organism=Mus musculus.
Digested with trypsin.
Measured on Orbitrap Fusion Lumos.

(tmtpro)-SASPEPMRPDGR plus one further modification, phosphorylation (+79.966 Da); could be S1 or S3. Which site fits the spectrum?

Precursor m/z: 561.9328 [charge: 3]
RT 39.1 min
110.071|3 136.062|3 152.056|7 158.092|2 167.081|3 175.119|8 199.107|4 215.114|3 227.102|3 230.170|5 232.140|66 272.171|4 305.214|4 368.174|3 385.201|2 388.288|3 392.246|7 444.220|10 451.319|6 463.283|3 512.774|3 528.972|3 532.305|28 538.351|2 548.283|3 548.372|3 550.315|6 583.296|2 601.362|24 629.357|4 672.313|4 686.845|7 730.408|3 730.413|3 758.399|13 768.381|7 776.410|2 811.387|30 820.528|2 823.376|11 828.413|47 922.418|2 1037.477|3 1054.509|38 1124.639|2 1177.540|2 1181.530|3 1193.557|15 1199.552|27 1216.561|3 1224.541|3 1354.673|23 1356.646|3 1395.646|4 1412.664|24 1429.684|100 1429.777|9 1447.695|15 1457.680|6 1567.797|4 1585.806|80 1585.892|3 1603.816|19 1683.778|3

S3, not S1, is consistent with b1 at 392.246 and b2 at 463.283. The site is S3, and the peptide is written (tmtpro)-SAS(ph)PEPMRPDGR.

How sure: 0.99
Annotated peaks:
175.119  y1 +R
232.140  y2 +G
444.220  y4 +PD
828.413  y7 +PMR
1054.509  y9 +PE
392.246  b1 +(tmtpro)-S
463.283  b2 +A
158.092  y1-NH3
215.114  y2-NH3
583.296  y5-NH3
811.387  y7-NH3
1037.477  y9-NH3
532.305  b3-H3PO4
629.357  b4-H3PO4
758.399  b5-H3PO4
1354.673  b10-H3PO4
1683.778  parent
385.201  int. PMR
305.214  intact tag